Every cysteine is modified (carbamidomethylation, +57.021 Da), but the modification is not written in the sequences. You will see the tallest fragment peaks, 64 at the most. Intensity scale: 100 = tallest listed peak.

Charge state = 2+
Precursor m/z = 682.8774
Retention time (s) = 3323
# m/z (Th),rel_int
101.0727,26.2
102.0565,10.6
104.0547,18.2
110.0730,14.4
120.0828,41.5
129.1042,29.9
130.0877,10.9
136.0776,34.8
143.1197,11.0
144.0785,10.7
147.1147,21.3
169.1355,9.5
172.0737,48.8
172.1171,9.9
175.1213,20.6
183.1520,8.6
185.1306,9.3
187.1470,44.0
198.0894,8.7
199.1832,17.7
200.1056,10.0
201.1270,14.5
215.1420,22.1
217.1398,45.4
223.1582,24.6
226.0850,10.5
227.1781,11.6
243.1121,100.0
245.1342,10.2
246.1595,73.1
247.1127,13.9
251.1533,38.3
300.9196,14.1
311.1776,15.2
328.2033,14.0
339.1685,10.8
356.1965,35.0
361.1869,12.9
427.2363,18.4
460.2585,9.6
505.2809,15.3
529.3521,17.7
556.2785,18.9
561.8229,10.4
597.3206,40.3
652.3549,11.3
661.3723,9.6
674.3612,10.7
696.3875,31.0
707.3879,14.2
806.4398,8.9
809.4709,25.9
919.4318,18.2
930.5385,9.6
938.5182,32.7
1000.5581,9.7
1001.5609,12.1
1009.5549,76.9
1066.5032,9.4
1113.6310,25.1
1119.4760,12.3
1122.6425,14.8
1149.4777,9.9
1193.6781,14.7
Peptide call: [+43.0058]-QAIAELVHVDAR
ID confidence: probable
Mods: carbamylation on the N-terminus
Chemical formula: C58H97N19O19
Precursor mass error: +14.2 ppm
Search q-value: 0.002
Species: Carnobacterium divergens
Order not shown by the fragments: none
Marked peaks:
* 175.1213 = y1
* 246.1595 = y2
* 361.1869 = y3
* 460.2585 = y4
* 597.3206 = y5
* 696.3875 = y6
* 809.4709 = y7
* 938.5182 = y8
* 1009.5549 = y9
* 505.2809 = y9++
* 1122.6425 = y10
* 561.8229 = y10++
* 1193.6781 = y11
* 172.0737 = b1
* 243.1121 = b2
* 356.1965 = b3
* 427.2363 = b4
* 556.2785 = b5
* 226.0850 = b2-NH3
* 339.1685 = b3-NH3
* 144.0785 = a1
* 328.2033 = a3
* 674.3612 = precursor-NH3++
* 185.1306 = int(AI)
* 101.0727 = immonium Q
* 102.0565 = immonium E
* 110.0730 = immonium H

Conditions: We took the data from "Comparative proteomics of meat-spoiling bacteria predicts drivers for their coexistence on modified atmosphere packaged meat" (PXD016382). The digesting enzyme was trypsin. Tandem mass spectra were obtained on Q Exactive HF-X by means of HCD fragmentation.